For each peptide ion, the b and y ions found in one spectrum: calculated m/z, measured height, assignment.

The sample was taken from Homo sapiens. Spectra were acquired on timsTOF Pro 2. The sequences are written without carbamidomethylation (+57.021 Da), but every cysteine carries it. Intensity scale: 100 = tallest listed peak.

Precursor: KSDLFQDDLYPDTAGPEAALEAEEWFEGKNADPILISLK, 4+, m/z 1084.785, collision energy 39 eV
347.229[12%] (y3)
475.217[54%] (b8^2+)
531.759[11%] (b9^2+)
591.314[10%] (b5)
613.290[74%] (b10^2+)
661.817[75%] (b11^2+)
699.404[62%] (y13^2+)
719.372[52%] (b6)
769.854[72%] (b13^2+)
783.534[22%] (y7)
833.883[44%] (b15^2+)
834.399[24%] (b7)
865.977[10%] (y15^2+)
930.499[12%] (y16^2+)
946.931[11%] (b17^2+)
949.426[44%] (b8)
982.450[32%] (b18^2+)
1017.968[35%] (b19^2+)
1030.539[25%] (y18^2+)
1062.510[24%] (b9)
1074.510[71%] (b20^2+)
1095.060[79%] (y19^2+)
1151.602[42%] (y20^2+)
1187.120[15%] (y21^2+)
1222.639[24%] (y22^2+)
1225.573[74%] (b10)
1303.593[100%] (b24^2+)
1335.687[12%] (y24^2+)
1364.197[39%] (y25^2+)
1399.716[80%] (y26^2+)
1437.653[12%] (b12)
1450.240[10%] (y27^2+)
1507.753[43%] (y28^2+)
1556.280[53%] (y29^2+)
1609.738[10%] (b14)

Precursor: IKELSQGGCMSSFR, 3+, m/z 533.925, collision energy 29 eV
322.187[19%] (y2)
409.219[100%] (y3)
496.251[81%] (y4)
571.345[40%] (b5)
627.292[23%] (y5)
699.404[7%] (b6)
743.842[10%] (y13^2+)
787.323[24%] (y6)
901.365[43%] (y8)

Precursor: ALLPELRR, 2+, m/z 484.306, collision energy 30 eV
444.304[35%] (y3)
573.347[45%] (y4)
670.399[100%] (y5)
783.484[87%] (y6)
793.493[28%] (b7)
896.568[48%] (y7)

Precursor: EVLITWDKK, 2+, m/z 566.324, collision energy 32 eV
229.118[100%] (b2)
275.208[42%] (y2)
342.202[20%] (b3)
390.235[36%] (y3)
576.314[66%] (y4)
677.362[50%] (y5)
790.446[26%] (y6)
903.530[38%] (y7)

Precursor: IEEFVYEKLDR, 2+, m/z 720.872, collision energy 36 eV
243.134[58%] (b2)
290.146[35%] (y2)
372.177[55%] (b3)
403.230[9%] (y3)
519.245[26%] (b4)
531.325[100%] (y4)
618.313[23%] (b5)
660.367[19%] (y5)
781.377[19%] (b6)
823.431[49%] (y6)
910.419[17%] (b7)
922.499[37%] (y7)
1069.568[26%] (y8)
1198.610[56%] (y9)
1266.625[11%] (b10)
1327.653[8%] (y10)

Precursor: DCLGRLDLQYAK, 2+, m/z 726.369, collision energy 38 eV
381.213[84%] (y3)
622.356[96%] (y5)
737.383[36%] (y6)
830.383[52%] (b7)
850.467[100%] (y7)
943.467[68%] (b8)
1063.589[36%] (y9)
1071.525[46%] (b9)
1234.589[68%] (b10)
1305.626[55%] (b11)

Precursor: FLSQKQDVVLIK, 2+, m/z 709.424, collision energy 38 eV
260.197[36%] (y2)
261.160[35%] (b2)
373.281[87%] (y3)
472.349[84%] (y4)
571.418[41%] (y5)
686.445[83%] (y6)
814.503[16%] (y7)
847.431[16%] (b7)
942.598[78%] (y8)
946.499[100%] (b8)
1045.568[32%] (b9)
1070.657[32%] (y9)
1157.689[81%] (y10)
1158.652[62%] (b10)
1271.736[76%] (b11)

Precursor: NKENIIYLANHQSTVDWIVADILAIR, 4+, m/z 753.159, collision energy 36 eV
300.161[13%] (b5^2+)
359.240[11%] (y3)
435.774[54%] (y8^2+)
472.324[100%] (y4)
486.231[28%] (b4)
585.408[91%] (y5)
700.435[100%] (y6)
742.927[12%] (y13^2+)
763.392[27%] (b13^2+)
771.472[11%] (y7)
870.541[25%] (y8)
920.963[54%] (b16^2+)
983.625[31%] (y9)
1014.003[31%] (b17^2+)
1173.626[11%] (b10)

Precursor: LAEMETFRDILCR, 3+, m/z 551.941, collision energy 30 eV
335.150[28%] (y2)
416.727[99%] (y6^2+)
448.234[44%] (y3)
540.785[45%] (y8^2+)
561.318[28%] (y4)
670.826[100%] (y10^2+)
676.345[14%] (y5)
735.347[29%] (y11^2+)
770.866[80%] (y12^2+)
1093.498[35%] (b9)